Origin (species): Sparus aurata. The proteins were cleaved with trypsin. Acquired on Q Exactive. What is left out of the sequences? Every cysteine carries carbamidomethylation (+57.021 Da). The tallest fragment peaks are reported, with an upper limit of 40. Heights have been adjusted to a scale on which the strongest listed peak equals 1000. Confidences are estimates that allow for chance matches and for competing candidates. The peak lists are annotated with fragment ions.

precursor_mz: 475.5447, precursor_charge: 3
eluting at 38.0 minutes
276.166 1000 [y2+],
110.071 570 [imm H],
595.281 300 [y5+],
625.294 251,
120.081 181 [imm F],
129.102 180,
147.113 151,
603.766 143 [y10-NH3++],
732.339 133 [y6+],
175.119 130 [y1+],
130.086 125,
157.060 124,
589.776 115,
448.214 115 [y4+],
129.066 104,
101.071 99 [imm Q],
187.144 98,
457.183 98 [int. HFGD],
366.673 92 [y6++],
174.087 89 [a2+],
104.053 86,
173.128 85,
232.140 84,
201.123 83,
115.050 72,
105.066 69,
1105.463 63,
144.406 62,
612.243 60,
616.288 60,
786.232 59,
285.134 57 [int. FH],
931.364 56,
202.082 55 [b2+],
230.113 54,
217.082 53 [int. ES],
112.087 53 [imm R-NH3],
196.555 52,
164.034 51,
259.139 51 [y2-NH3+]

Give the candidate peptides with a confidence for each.
NSQESFHFGDTR (0.99)

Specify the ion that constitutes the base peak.
The ion y2+ gives the peak at m/z 276.166; it corresponds to the last 2 residues (TR), charge 1+.

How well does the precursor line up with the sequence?
With a calculated m/z of 475.5445, the error comes to +0.4 ppm.

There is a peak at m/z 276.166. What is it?
m/z 276.166 = y2+; the last 2 residues (TR), charge 1+.

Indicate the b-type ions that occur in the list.
b2.